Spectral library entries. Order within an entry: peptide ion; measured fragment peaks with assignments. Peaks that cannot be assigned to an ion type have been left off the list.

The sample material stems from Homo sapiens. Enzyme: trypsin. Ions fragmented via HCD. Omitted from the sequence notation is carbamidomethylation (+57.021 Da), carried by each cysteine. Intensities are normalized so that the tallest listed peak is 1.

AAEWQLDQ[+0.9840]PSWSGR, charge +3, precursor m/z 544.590
115.0872(0.24) a2+
143.0820(0.35) b2+
157.0977(0.11) int(PS-CO)
158.0932(0.09) y1-NH3+
159.0922(0.66) Imm-W
175.1197(0.21) y1+
185.0926(0.13) int(PS)
199.1082(0.11) int(Q[+0.9840]P-CO)
201.0872(0.08) int(AE)
201.1241(0.11) int(LD-CO)
215.1147(0.07) y2-NH3+
227.1030(0.28) int(Q[+0.9840]P)
229.1185(0.18) int(LD)
232.1414(0.18) y2+
244.6164(0.06) y4-NH3++
245.0782(0.16) int(DQ[+0.9840])
272.1249(0.14) b3+
274.1200(0.08) int(SW)
315.1455(0.21) int(WQ)
319.1733(0.50) y3+
345.1732(0.37) y6++
455.2116(0.07) int(LDQ[+0.9840]P)
458.2037(0.12) b4+
505.2534(0.66) y4+
574.2748(0.07) y5-H2O+
586.2620(0.04) b5+
592.2851(0.79) y5+
671.3249(0.33) y6-H2O+
689.3380(1.00) y6+
800.3719(0.11) y7-H2O+
818.3843(0.08) y7+
915.4020(0.06) y8-H2O+
933.4135(0.09) y8+
Posterior probability: 0.98

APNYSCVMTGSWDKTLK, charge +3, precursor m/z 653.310
104.0534(0.78) Imm-M
129.1025(1.00) y1-H2O+
130.0866(0.19) y1-NH3+
133.0434(0.12) Imm-C(cam)
136.0760(0.64) Imm-Y
141.1024(0.53) a2+
147.1130(0.38) y1+
159.0918(0.17) Imm-W
169.0974(0.21) b2+
212.1031(0.35) int(PN)
215.1392(0.19) int(TL)
375.1663(0.13) int(PNY)
395.7272(0.13) y6++
489.3402(0.18) y4+
518.2764(0.29) y9++
583.7993(0.16) y10++
604.3666(0.18) y5+
629.6317(0.54) y16+++
693.2662(0.17) b6+
721.2943(0.16) int(PNYSCV)
756.8665(0.29) y13++
790.4473(0.31) y6+
792.3326(0.22) b7+
838.3966(0.30) y14++
877.4760(0.44) y7+
895.4178(0.30) y15++
916.4871(0.27) y8-H2O+
934.4999(0.51) y8+
1035.5493(0.63) y9+
1166.5837(0.28) y10+
Posterior probability: 0.99

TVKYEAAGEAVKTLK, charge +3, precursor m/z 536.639
102.0555(0.10) Imm-E
129.1025(1.00) y1-H2O+
130.0865(0.16) y1-NH3+
136.0759(0.17) Imm-Y
147.1130(0.23) y1+
159.0766(0.05) int(GE-CO)
173.1287(0.47) a2+
187.0715(0.06) int(GE)
197.1288(0.03) int(TL-H2O)
201.0874(0.03) int(EA)
201.1236(0.14) b2+
215.1393(0.04) int(TL)
258.1087(0.03) int(AGE)
260.1972(0.10) y2+
265.1181(0.04) int(YE-CO)
293.1134(0.05) int(YE)
330.2266(0.06) y6++
346.6841(0.03) b6++
361.2451(0.07) y3+
385.7426(0.03) y7-H2O++
423.2584(0.09) y8++
458.7771(0.03) y9++
469.9338(0.11) y13+++
489.3400(0.07) y4+
492.2471(0.04) int(KYEA)
494.2962(0.03) y10++
530.6365(0.03) precursor-H2O+++
549.8113(0.03) y11-H2O++
558.8157(0.04) y11++
588.4099(0.07) y5+
621.3286(0.03) b5+
640.3498(0.11) y12++
659.4459(0.12) y6+
692.3630(0.07) b6+
704.3971(0.22) y13++
845.5110(0.10) y8+
916.5475(0.04) y9+
987.5883(0.03) y10+
Posterior probability: 0.99

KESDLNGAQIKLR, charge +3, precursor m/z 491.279
101.0715(0.49) Imm-Q
102.0554(0.26) Imm-E
129.0663(0.14) int(GA)
175.1192(0.92) y1+
240.1345(0.37) b2-H2O+
241.1189(0.14) b2-NH3+
258.1451(0.18) b2+
288.2033(0.67) y2+
314.0988(0.15) int(ESD-H2O)
320.7097(0.25) y5-NH3++
332.1088(0.16) int(ESD)
344.1691(0.14) b6++
364.1670(0.13) b7-NH3++
364.7434(0.14) y6++
372.6799(0.21) b7++
393.2540(0.29) y7++
416.2986(0.92) y3+
450.2753(0.24) y8++
460.2037(0.26) b4+
485.6049(0.98) precursor-NH3+++
506.8176(0.33) y9++
529.3828(1.00) y4+
564.3313(0.16) y10++
573.2859(0.22) b5+
599.3378(0.15) y11-NH3++
607.8472(0.68) y11++
640.4137(0.14) y5-NH3+
657.4418(0.92) y5+
663.3627(0.21) y12-H2O++
663.8622(0.21) y12-H2O++ M+1
672.3691(0.57) y12++
727.3260(0.14) b7-NH3+
728.4775(0.18) y6+
744.3541(0.31) b7+
785.4998(0.51) y7+
815.3906(0.19) b8+
899.5433(0.42) y8+
943.4513(0.13) b9+
Posterior probability: 0.99

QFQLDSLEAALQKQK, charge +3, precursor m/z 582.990
101.0715(0.36) a1+
102.0555(0.22) Imm-E
120.0811(1.00) Imm-F
129.1025(0.40) y1-H2O+
130.0863(0.06) y1-NH3+
147.1130(0.20) y1+
157.1337(0.38) int(AL-CO)
173.1287(0.07) int(SL-CO)
185.1290(0.30) int(AL)
201.1236(0.16) int(SL)
229.1182(0.06) int(LD)
248.1398(0.18) a2+
259.1076(0.07) b2-NH3+
276.1342(0.09) b2+
387.1659(0.45) b3-NH3+
403.2649(0.07) y3+
458.2689(0.09) y8++
513.3137(0.06) y4-H2O+
531.3241(0.16) y4+
558.3256(0.20) y10++
576.9812(0.42) precursor-H2O+++
615.8381(0.40) y11++
644.4098(0.09) y5+
672.3812(0.42) y12++
701.3262(0.21) b6-H2O+
715.4471(0.24) y6+
786.4828(0.20) y7+
943.4609(0.08) b8-H2O+
Posterior probability: 0.90